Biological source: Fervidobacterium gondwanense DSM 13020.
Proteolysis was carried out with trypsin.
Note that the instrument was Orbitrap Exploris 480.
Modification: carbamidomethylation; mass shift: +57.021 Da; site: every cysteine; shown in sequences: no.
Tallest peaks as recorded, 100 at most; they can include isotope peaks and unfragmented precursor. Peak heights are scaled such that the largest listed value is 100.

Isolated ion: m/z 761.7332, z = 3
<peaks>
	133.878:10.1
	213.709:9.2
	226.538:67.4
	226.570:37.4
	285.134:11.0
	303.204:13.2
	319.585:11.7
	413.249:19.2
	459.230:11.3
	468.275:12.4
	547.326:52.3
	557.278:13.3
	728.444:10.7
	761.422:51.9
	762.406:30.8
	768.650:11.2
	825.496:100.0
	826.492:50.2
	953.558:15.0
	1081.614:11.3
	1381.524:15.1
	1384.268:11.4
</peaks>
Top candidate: FHTQTGGSTLTAQQPLNNVIR (fairly confident)
Formula: C98H159N31O32; Calculated mass: 2282.1767 Da; Backbone bonds with an ion: 5 of 20; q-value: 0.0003; Organism: Fervidobacterium gondwanense; Stretches of unproven order: F1-H2, T3-A12, L16-R21
What each peak is: [(285.134, "b2"), (413.249, "y7++"), (557.278, "b11-H2O++"), (728.444, "y6"), (825.496, "y7"), (953.558, "y8"), (1081.614, "y9")]